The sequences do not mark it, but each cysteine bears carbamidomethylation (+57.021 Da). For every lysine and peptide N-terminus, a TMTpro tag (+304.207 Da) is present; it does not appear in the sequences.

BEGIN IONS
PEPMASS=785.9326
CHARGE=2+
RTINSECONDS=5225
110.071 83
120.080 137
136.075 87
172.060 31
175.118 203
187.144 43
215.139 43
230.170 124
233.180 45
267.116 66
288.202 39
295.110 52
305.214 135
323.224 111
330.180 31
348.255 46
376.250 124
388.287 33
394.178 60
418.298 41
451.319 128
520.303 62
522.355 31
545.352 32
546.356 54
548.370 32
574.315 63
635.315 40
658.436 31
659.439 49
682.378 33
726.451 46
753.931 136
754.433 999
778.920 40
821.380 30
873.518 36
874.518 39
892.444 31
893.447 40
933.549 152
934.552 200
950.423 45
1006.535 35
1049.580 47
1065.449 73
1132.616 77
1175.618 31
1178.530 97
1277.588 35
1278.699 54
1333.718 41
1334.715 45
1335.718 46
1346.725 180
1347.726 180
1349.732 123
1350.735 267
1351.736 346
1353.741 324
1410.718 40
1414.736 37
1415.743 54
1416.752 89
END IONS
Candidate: AM[Oxidation]DFNGILTIR - 0.90
Mods: oxidation on M2
Molecular formula: C63[13C]7H116N16[15N]2O20S
Monoisotopic mass: 1569.8510 Da
Error: -0.2 ppm
Intensity explained: 17%
Cleavages seen: 4 of 10
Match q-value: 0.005
Source protein: Basement membrane-specific heparan sulfate proteoglycan core protein (HSPG2, P98160)
Position in protein: 1818-1828
Measured neutral mass: 1569.851 Da
Marked peaks:
  120.08 imm. F
  175.12 y1
  288.20 y2
  305.21 intact tag
  348.26 a1
  376.25 b1
  574.32 b3-CH4SO
  753.93 prec-CH4SO^2
  892.44 b6-CH4SO
  933.55 y8

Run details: Species sampled: Homo sapiens. The digestion used trypsin. Note that the data were acquired on Orbitrap Exploris 480 with HCD fragmentation.